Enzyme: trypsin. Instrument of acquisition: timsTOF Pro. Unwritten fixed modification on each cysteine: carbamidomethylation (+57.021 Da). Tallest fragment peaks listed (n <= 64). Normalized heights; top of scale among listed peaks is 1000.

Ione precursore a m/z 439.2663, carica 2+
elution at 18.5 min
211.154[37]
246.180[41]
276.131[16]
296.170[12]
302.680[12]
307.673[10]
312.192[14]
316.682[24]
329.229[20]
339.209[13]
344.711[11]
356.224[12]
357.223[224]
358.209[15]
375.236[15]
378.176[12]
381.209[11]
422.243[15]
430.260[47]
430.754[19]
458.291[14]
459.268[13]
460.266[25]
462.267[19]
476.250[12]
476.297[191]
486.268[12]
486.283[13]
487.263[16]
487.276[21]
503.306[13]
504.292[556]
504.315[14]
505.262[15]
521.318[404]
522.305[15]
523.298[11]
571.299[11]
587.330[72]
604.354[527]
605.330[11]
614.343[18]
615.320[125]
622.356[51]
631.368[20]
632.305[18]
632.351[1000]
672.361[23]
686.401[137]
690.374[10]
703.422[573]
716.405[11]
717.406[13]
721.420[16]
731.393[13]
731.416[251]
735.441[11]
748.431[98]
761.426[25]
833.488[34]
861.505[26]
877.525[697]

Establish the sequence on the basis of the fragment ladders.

For precursor m/z 439.2663 and charge 2+: neutral mass 876.518 Da.

y series from the C-terminal end, starting value H2O + H+ (19.018):
y2 246.180: +227.162 = a gap that could be K + V
y4 521.318: +275.138 = a gap that could be F + Q, or K + M(+15.99)
y5 622.356: +101.038 = T
y6 721.420: +99.064 = V
Subtracting the last y ion from MH+: 156.11 = R

Start at 1.007 (a proton) and follow the b series from the N-terminus:
b? 357.223: +356.216 = a stretch of undetermined residues
b? 504.292: +147.069 = F
b? 632.351: +128.059 = Q
b? 731.416: +99.065 = V
Spacing between the final b ion and MH+ minus water: 128.10 = K

The spectrum matches RVTFQVK, whose calculated mass is 876.518 Da.

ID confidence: almost certain
Labelled peaks:
y2 246.180
y5-H2O 2+ 302.680
b5-H2O 2+ 307.673
b5 2+ 316.682
a3 329.229
b3-H2O 339.209
b3 357.223
p-H2O 2+ 430.260
p-NH3 2+ 430.754
int(VTFQ) 476.250
a4 476.297
b4-H2O 486.283
b4-NH3 487.263
b4 504.292
y4 521.318
y5-H2O 604.354
y5-NH3 605.330
b5-H2O 614.343
b5-NH3 615.320
y5 622.356
b5 632.351
y6-H2O 703.422
y6 721.420
b6 731.416
p 877.525